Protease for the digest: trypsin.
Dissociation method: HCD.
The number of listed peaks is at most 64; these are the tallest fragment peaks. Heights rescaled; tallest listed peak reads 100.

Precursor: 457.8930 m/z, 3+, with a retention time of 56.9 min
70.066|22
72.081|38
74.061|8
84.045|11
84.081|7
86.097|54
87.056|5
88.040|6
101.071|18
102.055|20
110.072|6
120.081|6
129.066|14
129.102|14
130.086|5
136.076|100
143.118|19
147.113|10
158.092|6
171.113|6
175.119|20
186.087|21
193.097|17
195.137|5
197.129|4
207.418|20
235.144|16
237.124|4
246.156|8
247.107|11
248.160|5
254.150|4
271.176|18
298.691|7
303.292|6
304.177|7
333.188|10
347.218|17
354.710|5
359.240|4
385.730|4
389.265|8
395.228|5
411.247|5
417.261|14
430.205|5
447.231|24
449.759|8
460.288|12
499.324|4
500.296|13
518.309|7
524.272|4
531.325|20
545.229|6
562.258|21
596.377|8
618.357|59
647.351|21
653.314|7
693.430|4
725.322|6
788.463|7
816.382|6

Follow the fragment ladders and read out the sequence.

Precursor neutral mass is 1370.657 Da (m/z 457.8930, charge state 3+).

With water plus a proton (19.018) as the starting point, the y ladder from the C-terminus reads:
y1 175.119: +156.101 = R
y2 246.156: +71.037 = A
y3 333.188: +87.032 = S
y4 447.231: +114.043 = N
y5 562.258: +115.027 = D
y6 725.322: +163.064 = Y
Whole peptide (MH+) minus the last y ion: 646.34 = an unassigned stretch

b ions: N-terminus first, starting mass one proton (1.007):
b2 304.177: +303.170 = a gap that could be F + R
b3 417.261: +113.084 = L/I
b4 518.309: +101.048 = T
b5 647.351: +129.042 = E

These singly charged ions give only part of the sequence: <303.170>LTEYDNSAR. Each L may be isoleucine.

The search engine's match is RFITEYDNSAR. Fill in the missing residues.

RF accounts for the 303.170 gap (calc. 303.170).
Whole peptide: calculated 1370.658 Da, measured 1370.657.

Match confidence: 0.99
Annotated peaks:
imm Y	136.08
imm L/I	86.10
y4	447.23
b5	647.35
y5	562.26
y1	175.12
imm E	102.06
b3	417.26
b4-H2O	500.30
imm E-H2O	84.05
y3	333.19
y2	246.16
imm T	74.06
a3	389.27
b4	518.31
b2	304.18
y6	725.32
imm F	120.08
imm D	88.04
y5-NH3	545.23
y1-NH3	158.09
imm N	87.06
y4-NH3	430.21